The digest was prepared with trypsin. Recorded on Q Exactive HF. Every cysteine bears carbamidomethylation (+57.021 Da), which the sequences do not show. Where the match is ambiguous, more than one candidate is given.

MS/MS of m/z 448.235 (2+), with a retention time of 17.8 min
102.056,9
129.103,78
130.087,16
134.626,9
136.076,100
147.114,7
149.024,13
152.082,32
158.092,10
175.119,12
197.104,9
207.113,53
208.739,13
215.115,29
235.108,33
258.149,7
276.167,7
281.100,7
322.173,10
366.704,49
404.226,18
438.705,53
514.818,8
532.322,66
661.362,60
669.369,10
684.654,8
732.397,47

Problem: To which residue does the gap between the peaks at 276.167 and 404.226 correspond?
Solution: For a gap of 128.059, the match is glutamine (Q), with residue mass 128.059.

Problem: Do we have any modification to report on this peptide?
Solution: None to report.

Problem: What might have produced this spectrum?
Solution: YAEKQTR
Match confidence: almost certain

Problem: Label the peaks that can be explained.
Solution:
175.119: y1
276.167: y2
404.226: y3
532.322: y4
661.362: y5
732.397: y6
366.704: y6++
235.108: b2
158.092: y1-NH3
258.149: y4-NH3++
207.113: a2
102.056: imm. E
136.076: imm. Y

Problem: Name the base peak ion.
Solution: That peak, m/z 136.076, is imm. Y: the immonium ion of tyrosine.

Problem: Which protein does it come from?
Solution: Calponin-3 (CNN3, Q15417), residues 144 to 150.

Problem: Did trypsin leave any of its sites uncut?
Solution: Missed cleavages: 1; C-terminal to K4.

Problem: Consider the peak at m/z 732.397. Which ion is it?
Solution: The peak at m/z 732.397 comes from y6, that is, the last 6 residues (AEKQTR), charge 1+.